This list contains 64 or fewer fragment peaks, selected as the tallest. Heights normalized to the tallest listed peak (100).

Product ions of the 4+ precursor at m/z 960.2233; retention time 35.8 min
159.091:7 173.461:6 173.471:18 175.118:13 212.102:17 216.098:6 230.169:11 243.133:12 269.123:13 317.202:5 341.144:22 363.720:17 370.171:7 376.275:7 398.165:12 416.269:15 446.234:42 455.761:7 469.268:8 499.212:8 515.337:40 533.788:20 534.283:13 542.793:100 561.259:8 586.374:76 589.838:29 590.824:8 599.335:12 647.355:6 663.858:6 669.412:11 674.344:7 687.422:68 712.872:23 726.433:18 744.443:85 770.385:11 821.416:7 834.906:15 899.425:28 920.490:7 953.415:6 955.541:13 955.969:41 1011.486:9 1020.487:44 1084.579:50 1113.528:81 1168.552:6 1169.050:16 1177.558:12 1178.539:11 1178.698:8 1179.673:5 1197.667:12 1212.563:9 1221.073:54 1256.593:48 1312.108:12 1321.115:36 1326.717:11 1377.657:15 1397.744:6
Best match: [TMT6plex]-SVVATGPNELEASQWELEEDMDK[TMT6plex]FLDAAER, 99%
PTMs: a TMT 6/10/11-plex tag on the N-terminus and a TMT 6/10/11-plex tag on K23
Chemical formula: C161[13C]8H263N39[15N]2O58S
Error: -4.7 ppm
Intensity explained: 80%
Species: Chaetomium thermophilum
Order not fixed by the main ion series: P7-N8, A27-E29
Explained peaks: {"175.118": "y1 +R", "446.234": "y4 +AAE", "561.259": "y5 +D", "674.344": "y6 +L", "821.416": "y7 +F", "589.838": "y8²⁺ +K[TMT6plex]", "647.355": "y9²⁺ +D", "712.872": "y10²⁺ +M", "770.385": "y11²⁺ +D", "834.906": "y12²⁺ +E", "899.425": "y13²⁺ +E", "955.969": "y14²⁺ +L", "1020.487": "y15²⁺ +E", "1113.528": "y16²⁺ +W", "1177.558": "y17²⁺ +Q", "1221.073": "y18²⁺ +S", "1256.593": "y19²⁺ +A", "1321.115": "y20²⁺ +E", "1377.657": "y21²⁺ +L", "317.202": "b1 +[TMT6plex]-S", "416.269": "b2 +V", "515.337": "b3 +V", "586.374": "b4 +A", "687.422": "b5 +T", "744.443": "b6 +G", "955.541": "b8 +PN", "1084.579": "b9 +E", "1197.667": "b10 +L", "1326.717": "b11 +E", "1397.744": "b12 +A", "1011.486": "y15-H2O²⁺", "1168.552": "y17-H2O²⁺", "1169.050": "y17-NH3²⁺", "1212.563": "y18-NH3²⁺", "1312.108": "y20-H2O²⁺", "669.412": "b5-H2O", "726.433": "b6-H2O", "212.102": "int(PN)", "216.098": "int(SQ)", "243.133": "int(EL)", "269.123": "int(GPN)", "341.144": "int(PNE)", "370.171": "int(TGPN)", "398.165": "int(GPNE)", "159.091": "W immonium", "230.169": "cleaved tag"}

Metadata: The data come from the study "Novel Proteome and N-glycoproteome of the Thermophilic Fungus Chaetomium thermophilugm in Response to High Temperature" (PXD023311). Organism: Thermochaetoides thermophila. Conditions of this sample: strain: CGMCC 3.17990; material: mycelium; medium: CCM medium; time: 3 days growth; temperature: 30, 50 and 55 °C mixed in one TMT set; fraction: 5. Cleaved with trypsin. Peptides were fragmented with HCD and the spectra were recorded on Q Exactive Plus.